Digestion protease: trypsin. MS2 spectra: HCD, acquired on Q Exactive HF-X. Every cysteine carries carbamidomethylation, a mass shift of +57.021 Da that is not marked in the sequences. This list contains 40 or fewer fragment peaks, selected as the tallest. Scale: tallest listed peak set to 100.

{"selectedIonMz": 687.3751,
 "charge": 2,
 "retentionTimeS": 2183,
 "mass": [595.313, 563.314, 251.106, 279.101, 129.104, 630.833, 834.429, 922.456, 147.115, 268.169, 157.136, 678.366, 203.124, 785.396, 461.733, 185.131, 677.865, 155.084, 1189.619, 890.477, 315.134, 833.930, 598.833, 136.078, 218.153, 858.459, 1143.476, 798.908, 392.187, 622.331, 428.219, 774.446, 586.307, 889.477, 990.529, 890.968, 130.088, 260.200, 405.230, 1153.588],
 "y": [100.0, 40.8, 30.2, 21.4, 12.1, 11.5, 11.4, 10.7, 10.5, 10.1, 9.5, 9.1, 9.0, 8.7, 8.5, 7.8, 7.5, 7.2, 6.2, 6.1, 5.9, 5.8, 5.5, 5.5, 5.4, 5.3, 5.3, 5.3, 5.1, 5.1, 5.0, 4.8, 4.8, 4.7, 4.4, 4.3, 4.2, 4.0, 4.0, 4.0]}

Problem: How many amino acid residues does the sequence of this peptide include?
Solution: Its length is 13 residues.

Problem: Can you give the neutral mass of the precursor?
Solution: Result 1372.736 Da; calc: (m/z − 1.00728) × 2.

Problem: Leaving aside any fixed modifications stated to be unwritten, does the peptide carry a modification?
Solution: Yes, as follows: oxidation on M9.

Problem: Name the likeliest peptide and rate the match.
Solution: IAPGIHYTM[+15.9949]GGIK
Chance of being right: 0.99

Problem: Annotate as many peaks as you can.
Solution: {"129.104": "y(1)-H2O+", "130.088": "y(1)-NH3+", "136.078": "Imm-Y", "147.115": "y(1)+", "155.084": "int(PG)", "157.136": "a(2)+", "185.131": "b(2)+", "260.200": "y(2)+", "268.169": "int(PGI)", "405.230": "int(PGIH)", "461.733": "y(8)++", "563.314": "y(11)-CH4SO++", "586.307": "y(11)-H2O++", "595.313": "y(11)++", "598.833": "y(12)-CH4SO++", "622.331": "y(6)+", "630.833": "y(12)++", "678.366": "parent-H2O++", "785.396": "y(7)+", "858.459": "y(8)-CH4SO+", "922.456": "y(8)+", "1189.619": "y(11)+"}

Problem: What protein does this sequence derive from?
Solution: Flavocytochrome c (RAK27_07835, A0AAW9K2B2, Carnobacterium maltaromaticum), residues 437 to 449.

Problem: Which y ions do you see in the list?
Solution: y1, y2, y6, y7, y8, y11 and y12.

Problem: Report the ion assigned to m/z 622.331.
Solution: The ion y(6)+ gives the peak at m/z 622.331; it corresponds to the last 6 residues (TMGGIK), charge 1+.